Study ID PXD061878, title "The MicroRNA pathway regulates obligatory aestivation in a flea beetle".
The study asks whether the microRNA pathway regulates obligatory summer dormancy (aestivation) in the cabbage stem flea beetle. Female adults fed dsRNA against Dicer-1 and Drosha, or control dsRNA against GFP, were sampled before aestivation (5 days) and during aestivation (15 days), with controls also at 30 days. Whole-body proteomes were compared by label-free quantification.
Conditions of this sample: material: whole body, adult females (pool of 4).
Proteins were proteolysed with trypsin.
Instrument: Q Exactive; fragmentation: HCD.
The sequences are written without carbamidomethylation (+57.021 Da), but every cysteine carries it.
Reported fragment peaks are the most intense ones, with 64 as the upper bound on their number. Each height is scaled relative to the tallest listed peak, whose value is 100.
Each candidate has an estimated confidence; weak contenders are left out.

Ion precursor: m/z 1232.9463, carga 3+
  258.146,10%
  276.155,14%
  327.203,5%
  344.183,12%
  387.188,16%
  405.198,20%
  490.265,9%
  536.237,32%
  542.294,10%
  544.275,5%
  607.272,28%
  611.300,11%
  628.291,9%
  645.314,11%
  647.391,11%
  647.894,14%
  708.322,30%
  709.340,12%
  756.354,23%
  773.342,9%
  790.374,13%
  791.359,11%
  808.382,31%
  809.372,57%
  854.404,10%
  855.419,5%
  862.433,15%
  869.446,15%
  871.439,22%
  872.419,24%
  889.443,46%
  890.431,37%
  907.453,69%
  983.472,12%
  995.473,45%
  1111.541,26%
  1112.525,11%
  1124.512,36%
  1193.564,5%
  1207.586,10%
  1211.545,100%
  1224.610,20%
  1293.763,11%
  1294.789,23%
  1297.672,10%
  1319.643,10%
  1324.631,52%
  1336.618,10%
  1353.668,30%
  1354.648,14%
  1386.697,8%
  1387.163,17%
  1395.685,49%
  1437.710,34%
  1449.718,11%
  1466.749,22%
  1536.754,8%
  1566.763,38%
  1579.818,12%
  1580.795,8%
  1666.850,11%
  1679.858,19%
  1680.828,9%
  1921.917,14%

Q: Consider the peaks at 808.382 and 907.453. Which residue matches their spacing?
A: The peaks are 99.071 apart, matching valine (V) with residue mass 99.068.

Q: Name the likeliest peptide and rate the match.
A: YTTSQNLVPSDISQQLNQLELLSESVTTAMEEK, 99%

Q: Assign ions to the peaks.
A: y2-H2O 258.146, y2 276.155, internal-NLV 327.203, y3-H2O 387.188, y3 405.198, y4 536.237, y5 607.272, internal-PSDISQ 628.291, y6 708.322, b7-H2O 790.374, b7-NH3 791.359, b7 808.382, y7 809.372, b8-H2O 889.443, b8-NH3 890.431, b8 907.453, y9 995.473, y10 1124.512, y11 1211.545, b12 1319.643, y12 1324.631, y25-H2O^2 1386.697, y25-NH3^2 1387.163, y25^2 1395.685, y13 1437.710, y14 1566.763, y15 1679.858, y17 1921.917

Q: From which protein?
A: KASH domain-containing protein (PSYICH_LOCUS12718, A0A9P0D983), residues 6149 to 6181.

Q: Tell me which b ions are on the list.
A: b7, b8 and b12.

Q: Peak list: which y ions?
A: y2, y3, y4, y5, y6, y7, y9, y10, y11, y12, y13, y14, y15, y17 and y25.